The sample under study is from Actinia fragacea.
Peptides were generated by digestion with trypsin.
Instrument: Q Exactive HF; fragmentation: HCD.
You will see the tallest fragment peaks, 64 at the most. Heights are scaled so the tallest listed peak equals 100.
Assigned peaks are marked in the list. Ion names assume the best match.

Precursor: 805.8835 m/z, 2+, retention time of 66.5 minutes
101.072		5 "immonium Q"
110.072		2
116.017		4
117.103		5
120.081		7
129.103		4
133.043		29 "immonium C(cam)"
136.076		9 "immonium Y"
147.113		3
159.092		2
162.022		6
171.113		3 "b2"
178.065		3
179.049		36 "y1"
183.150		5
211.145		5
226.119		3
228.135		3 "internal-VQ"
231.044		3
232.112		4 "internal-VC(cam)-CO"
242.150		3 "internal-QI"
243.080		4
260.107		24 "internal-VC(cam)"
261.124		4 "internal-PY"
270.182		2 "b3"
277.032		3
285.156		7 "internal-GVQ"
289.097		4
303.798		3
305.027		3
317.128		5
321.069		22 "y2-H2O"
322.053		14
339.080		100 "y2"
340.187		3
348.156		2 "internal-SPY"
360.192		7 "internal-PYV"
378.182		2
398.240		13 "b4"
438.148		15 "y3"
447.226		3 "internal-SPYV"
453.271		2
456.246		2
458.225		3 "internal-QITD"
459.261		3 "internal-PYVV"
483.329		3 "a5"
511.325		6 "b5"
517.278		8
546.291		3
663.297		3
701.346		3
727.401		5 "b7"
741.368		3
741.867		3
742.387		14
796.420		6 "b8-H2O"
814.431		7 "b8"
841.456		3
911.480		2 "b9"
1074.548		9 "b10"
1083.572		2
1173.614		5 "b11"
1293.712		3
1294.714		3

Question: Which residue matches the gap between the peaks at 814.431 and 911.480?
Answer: Gap: 97.049 | Match: proline (P) | Residue mass: 97.053

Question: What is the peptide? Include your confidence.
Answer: IGVQITDSPYVVC(cam)C(cam) (prob. 99%)

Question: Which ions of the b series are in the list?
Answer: b2, b3, b4, b5, b7, b8, b9, b10 and b11.

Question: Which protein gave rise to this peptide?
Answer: phosphoenolpyruvate carboxykinase (GTP) (LOC116303070, A0A6P8IMW7, Actinia tenebrosa), residues 178 to 191.

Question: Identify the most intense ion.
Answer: The peak at m/z 339.080 belongs to y2, i.e. the last 2 residues (CC), charge 1+.